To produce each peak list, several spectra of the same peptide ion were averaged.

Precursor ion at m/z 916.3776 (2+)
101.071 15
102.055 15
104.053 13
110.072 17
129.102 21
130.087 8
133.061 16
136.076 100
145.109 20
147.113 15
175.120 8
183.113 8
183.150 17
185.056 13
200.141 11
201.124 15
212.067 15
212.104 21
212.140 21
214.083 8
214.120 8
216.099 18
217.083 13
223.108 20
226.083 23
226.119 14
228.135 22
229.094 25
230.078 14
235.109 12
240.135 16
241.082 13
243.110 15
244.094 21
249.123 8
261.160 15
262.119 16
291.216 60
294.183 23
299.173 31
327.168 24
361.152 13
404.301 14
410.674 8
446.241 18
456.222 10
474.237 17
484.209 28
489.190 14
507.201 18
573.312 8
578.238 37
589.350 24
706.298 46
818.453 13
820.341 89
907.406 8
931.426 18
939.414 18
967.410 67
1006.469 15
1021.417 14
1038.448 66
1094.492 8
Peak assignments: imm Q (101.071), whole tag (145.109), y(2) (223.108), b(3)-H2O (489.190), b(3) (507.201), b(4) (578.238), b(5) (706.298), b(6) (820.341), a(7) (939.414), b(7) (967.410), b(8)-NH3 (1021.417), b(8) (1038.448)
Assignment: (+144.10)-DC(+57.02)SAQNFAFS(+79.97)GSLFG [leaning]; (+144.10)-DC(+57.02)SAQNFAFSGS(+79.97)LFG [doubtful]
The peaks do not settle the modification site.

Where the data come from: Sample species: Plasmodium falciparum. Note that fragmentation was by HCD.